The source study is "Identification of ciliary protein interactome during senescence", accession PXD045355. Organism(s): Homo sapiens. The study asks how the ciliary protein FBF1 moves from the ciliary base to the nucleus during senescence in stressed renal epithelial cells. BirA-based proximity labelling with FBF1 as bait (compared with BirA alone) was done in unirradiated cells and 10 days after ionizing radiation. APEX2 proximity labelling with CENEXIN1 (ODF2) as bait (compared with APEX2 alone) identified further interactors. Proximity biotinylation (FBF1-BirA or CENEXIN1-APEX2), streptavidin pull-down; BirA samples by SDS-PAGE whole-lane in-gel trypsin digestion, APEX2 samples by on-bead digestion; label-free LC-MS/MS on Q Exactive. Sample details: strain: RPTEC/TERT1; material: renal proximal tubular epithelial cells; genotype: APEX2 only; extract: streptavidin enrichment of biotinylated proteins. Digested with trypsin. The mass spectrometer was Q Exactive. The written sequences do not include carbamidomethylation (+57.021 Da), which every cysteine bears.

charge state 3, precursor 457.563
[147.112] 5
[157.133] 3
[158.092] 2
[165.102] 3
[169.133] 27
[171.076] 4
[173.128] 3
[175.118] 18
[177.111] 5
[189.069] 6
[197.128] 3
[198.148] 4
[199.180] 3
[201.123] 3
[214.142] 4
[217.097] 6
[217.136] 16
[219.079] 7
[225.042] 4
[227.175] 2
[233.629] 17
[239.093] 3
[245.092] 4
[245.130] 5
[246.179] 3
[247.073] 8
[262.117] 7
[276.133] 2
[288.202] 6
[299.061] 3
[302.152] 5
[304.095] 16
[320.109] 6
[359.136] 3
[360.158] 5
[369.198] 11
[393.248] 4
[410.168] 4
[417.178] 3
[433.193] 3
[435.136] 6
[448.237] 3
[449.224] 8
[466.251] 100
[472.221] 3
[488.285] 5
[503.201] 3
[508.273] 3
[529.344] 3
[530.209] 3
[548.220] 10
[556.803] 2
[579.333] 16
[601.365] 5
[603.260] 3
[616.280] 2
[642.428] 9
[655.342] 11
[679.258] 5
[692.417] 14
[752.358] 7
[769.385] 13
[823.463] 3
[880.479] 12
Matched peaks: 175.118 -> y1; 369.198 -> y3; 466.251 -> y4; 233.629 -> y4 2+; 579.333 -> y5; 692.417 -> y6; 823.463 -> y7; 880.479 -> y8; 245.130 -> b2; 360.158 -> b3; 548.220 -> b5; 679.258 -> b6; 158.092 -> y1-NH3; 448.237 -> y4-H2O; 449.224 -> y4-NH3; 530.209 -> b5-H2O; 217.136 -> a2; 189.069 -> MG internal; 199.180 -> LL-CO internal; 219.079 -> MD-CO internal; 227.175 -> LL internal; 247.073 -> MD internal; 302.152 -> GML internal; 304.095 -> DMG internal; 320.109 -> MGM internal; 433.193 -> MGML internal; 435.136 -> MDMG internal
Rank 1: LMDMGMLLPGHR
Probability: 0.99
Formula: C58H99N17O15S3; Source protein: Arf-GAP with Rho-GAP domain, ANK repeat and PH domain-containing protein 1 (ARAP1, Q96P48); Protein's organism: Homo sapiens; Observed mass: 1369.667 Da; Order not shown by the fragments: L1-M2, G10-H11